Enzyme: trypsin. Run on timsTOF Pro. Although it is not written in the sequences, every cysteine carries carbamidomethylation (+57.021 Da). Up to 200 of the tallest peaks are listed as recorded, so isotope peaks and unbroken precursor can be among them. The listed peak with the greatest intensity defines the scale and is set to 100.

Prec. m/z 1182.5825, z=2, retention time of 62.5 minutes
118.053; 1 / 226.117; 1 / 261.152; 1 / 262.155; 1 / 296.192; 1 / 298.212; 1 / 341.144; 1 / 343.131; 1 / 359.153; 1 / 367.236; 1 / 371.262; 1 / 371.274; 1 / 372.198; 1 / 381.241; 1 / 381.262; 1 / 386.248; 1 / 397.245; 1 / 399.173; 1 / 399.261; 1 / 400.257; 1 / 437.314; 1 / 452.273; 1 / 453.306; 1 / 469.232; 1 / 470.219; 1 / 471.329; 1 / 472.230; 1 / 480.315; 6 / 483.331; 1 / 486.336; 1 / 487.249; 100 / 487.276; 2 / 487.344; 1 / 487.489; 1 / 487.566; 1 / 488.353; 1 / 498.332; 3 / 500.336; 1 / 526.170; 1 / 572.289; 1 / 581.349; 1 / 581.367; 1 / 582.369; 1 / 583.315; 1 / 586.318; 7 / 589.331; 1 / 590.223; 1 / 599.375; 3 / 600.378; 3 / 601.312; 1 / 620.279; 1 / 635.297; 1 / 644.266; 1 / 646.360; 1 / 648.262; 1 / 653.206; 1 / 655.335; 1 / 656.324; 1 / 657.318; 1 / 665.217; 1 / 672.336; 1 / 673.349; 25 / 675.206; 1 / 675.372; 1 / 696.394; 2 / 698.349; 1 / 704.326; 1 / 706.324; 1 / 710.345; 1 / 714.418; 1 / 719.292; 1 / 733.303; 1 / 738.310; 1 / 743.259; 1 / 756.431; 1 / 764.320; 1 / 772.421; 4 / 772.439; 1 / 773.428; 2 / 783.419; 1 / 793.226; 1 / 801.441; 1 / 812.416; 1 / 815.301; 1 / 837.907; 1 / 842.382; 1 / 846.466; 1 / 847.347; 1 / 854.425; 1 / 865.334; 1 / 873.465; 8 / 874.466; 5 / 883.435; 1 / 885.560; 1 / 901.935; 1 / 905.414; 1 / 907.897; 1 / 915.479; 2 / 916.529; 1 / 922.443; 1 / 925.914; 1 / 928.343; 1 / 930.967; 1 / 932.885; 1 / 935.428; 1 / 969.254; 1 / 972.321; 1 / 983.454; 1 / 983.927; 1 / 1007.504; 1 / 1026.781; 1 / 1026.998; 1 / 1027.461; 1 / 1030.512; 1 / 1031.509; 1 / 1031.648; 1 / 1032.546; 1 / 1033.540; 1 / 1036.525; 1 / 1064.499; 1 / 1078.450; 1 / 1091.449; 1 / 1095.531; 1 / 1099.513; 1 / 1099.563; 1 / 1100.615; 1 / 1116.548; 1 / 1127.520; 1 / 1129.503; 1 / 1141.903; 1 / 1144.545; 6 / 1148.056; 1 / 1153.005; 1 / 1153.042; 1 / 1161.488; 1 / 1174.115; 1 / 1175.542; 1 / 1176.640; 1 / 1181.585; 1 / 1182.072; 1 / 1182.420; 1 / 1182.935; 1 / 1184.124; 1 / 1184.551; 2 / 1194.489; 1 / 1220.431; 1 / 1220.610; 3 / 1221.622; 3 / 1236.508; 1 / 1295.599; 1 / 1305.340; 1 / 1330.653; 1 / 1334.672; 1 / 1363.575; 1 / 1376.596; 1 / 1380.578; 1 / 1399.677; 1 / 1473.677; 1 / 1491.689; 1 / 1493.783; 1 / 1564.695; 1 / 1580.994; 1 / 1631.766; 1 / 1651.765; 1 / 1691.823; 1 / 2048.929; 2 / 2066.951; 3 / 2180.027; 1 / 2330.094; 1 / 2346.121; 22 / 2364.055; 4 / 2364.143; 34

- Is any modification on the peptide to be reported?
  Modifications to report: none.

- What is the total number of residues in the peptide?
  22 residues.

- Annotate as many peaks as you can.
  261.152 [y2 +NK] | 487.249 [y4 +PE] | 586.318 [y5 +V] | 673.349 [y6 +S] | 772.421 [y7 +V] | 873.465 [y8 +T] | 1036.525 [y9 +Y] | 1220.610 [y11 +PS] | 1334.672 [y12 +N] | 983.454 [y18^2] | 2066.951 [y19 +T] | 2180.027 [y20 +I] | 298.212 [b3 +AII] | 399.261 [b4 +T] | 498.332 [b5 +V] | 599.375 [b6 +T] | 801.441 [b8 +DS] | 915.479 [b9 +N] | 1030.512 [b10 +D] | 1144.545 [b11 +N] | 1491.689 [b14 +PSY] | 1691.823 [b16 +TV] | 469.232 [y4-H2O] | 470.219 [y4-NH3] | 655.335 [y6-H2O] | 656.324 [y6-NH3] | 2048.929 [y19-H2O] | 480.315 [b5-H2O] | 581.367 [b6-H2O] | 696.394 [b7-H2O] | 783.419 [b8-H2O] | 1127.520 [b11-NH3] | 1473.677 [b14-H2O] | 371.262 [a4] | 1116.548 [a11] | 2364.143 [precursor] | 341.144 [internal-PEN] | 773.428 [y7 M+1] | 874.466 [y8 M+1] | 1031.509 [b10 M+1] | 1221.622 [y11 M+1]

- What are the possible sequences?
  AIITVTDSNDNPSYTVSVPENK (secure, 99%)

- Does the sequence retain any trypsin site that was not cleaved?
  There are none.

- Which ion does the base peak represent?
  m/z 487.249 = y4; the last 4 residues (PENK), charge 1+.

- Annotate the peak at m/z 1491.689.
  The peak at m/z 1491.689 belongs to b14, i.e. the first 14 residues (AIITVTDSNDNPSY), charge 1+.